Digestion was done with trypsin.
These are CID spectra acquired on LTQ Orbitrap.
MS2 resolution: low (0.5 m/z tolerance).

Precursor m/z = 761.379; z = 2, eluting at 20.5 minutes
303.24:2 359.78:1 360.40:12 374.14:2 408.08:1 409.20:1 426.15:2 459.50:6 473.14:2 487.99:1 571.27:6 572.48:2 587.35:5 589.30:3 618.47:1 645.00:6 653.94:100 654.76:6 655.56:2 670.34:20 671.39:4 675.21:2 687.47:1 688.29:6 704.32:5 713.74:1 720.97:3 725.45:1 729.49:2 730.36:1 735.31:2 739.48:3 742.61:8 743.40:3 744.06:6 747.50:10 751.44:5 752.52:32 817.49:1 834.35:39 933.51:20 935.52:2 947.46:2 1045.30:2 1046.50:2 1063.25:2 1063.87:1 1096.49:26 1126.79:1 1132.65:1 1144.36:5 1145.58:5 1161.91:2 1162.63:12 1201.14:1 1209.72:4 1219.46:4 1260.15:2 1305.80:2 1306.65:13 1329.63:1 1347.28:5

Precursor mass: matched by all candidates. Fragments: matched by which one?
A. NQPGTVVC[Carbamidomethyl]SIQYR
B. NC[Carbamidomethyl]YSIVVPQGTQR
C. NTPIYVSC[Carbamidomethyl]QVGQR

Choice C (NTPIYVSC[Carbamidomethyl]QVGQR). Match counts for b and y ions: 2 for A, 6 for B and 21 for C.

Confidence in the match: 0.99
Peak labels: y2 (303.24); y3 (360.40); y4 (459.50); y5 (587.35); y6 (747.50); y7 (834.35); y8 (933.51); y9 (1096.49); y10 (1209.72); y11 (1306.65); y11++ (653.94); y12++ (704.32); b5 (589.30); b6 (688.29); b10 (1162.63); b11 (1219.46); y11-H2O++ (645.00); b5-H2O (571.27); b6-H2O (670.34); b10-NH3 (1145.58); parent-H2O++ (752.52)